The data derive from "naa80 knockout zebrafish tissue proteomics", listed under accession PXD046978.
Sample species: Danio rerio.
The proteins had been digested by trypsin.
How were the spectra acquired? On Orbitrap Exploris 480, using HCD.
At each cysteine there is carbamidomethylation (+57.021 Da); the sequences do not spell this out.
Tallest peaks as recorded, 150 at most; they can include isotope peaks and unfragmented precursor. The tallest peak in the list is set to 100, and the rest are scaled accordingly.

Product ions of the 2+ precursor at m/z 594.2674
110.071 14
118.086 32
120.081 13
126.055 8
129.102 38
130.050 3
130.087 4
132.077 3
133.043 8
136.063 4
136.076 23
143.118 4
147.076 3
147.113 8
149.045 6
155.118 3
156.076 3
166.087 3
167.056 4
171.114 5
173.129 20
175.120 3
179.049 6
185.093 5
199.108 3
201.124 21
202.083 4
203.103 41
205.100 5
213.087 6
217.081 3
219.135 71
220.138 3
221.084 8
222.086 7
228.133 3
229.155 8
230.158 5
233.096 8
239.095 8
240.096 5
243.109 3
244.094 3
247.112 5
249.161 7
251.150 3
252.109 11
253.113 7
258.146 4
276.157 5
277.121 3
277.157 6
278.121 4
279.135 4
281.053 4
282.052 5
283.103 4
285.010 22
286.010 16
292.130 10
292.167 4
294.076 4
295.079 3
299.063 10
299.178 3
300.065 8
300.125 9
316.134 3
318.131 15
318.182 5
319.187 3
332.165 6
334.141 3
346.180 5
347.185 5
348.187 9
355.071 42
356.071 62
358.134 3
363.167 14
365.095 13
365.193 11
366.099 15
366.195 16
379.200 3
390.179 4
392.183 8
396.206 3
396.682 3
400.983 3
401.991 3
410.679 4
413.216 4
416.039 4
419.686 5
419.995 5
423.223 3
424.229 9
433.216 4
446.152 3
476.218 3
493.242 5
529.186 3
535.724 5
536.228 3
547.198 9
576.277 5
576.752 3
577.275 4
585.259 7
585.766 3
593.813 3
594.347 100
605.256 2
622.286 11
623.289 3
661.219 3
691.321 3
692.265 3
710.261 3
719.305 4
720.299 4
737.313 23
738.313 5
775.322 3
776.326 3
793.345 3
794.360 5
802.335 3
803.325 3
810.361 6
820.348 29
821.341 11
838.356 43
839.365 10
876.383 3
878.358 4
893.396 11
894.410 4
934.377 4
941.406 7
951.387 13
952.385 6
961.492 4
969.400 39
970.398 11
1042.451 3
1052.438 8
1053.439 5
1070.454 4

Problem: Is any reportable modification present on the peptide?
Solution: Modifications to report: none.

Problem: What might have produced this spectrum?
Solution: KYSNEDTMTV
Assignment confidence: firm

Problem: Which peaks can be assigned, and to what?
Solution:
  118.09 y(1)+
  219.14 y(2)+
  292.17 b(2)+
  379.20 b(3)+
  493.24 b(4)+
  622.29 b(5)+
  737.31 b(6)+
  838.36 b(7)+
  419.69 b(7)++
  969.40 b(8)+
  1070.45 b(9)+
  535.72 b(9)++
  201.12 y(2)-H2O+
  332.17 y(3)-H2O+
  433.22 y(4)-H2O+
  878.36 y(8)-H2O+
  476.22 b(4)-NH3+
  605.26 b(5)-NH3+
  719.31 b(6)-H2O+
  820.35 b(7)-H2O+
  821.34 b(7)-NH3+
  410.68 b(7)-H2O++
  951.39 b(8)-H2O+
  1052.44 b(9)-H2O+
  810.36 a(7)+
  941.41 a(8)+
  1042.45 a(9)+
  585.26 parent-H2O++
  446.15 SNED internal
  136.08 Y immonium
  220.14 y(2)+ M+1
  536.23 b(9)++ M+1
  585.77 parent-H2O++ M+1
  623.29 b(5)+ M+1
  738.31 b(6)+ M+1
  839.37 b(7)+ M+1
  952.39 b(8)-H2O+ M+1
  970.40 b(8)+ M+1
  1053.44 b(9)-H2O+ M+1

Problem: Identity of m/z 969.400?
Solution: You are looking at b(8)+ at m/z 969.400, which corresponds to the first 8 residues (KYSNEDTM), charge 1+.

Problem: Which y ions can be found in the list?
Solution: y1 and y2.

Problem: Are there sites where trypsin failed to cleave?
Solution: 1 altogether: after K1.